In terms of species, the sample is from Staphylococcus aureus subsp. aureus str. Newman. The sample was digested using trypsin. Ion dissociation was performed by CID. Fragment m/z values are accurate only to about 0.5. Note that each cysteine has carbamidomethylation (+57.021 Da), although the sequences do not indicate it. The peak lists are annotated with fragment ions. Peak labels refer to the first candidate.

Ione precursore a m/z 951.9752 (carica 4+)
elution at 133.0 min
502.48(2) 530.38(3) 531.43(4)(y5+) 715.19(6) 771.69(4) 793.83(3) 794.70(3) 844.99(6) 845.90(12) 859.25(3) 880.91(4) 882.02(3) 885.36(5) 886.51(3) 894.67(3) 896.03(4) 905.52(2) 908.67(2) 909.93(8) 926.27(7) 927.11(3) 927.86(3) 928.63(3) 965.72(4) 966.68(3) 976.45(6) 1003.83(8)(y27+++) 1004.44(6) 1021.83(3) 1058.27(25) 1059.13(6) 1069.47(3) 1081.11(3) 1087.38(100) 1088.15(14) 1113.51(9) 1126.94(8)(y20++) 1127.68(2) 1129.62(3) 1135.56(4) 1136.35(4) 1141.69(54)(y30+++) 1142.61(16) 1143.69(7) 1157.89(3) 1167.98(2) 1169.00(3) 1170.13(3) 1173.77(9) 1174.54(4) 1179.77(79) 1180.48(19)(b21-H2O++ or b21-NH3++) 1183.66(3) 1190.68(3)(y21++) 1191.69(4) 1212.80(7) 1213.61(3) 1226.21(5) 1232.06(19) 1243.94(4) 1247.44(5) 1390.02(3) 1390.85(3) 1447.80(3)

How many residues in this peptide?
Number of residues: 34.

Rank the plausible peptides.
#1 LGVNYSYDDATLLKDADYVFLGTKPHDFDALATR (99%)

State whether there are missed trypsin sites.
1 missed: after K14.

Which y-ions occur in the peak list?
y5, y20, y21, y27 and y30.

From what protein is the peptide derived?
Pyrroline-5-carboxylate reductase (proC, Q99TZ0), residues 48 to 81.

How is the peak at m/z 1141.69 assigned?
What appears at m/z 1141.69 is y30+++, namely the last 30 residues (YSYDDATLLKDADYVFLGTKPHDFDALATR), charge 3+.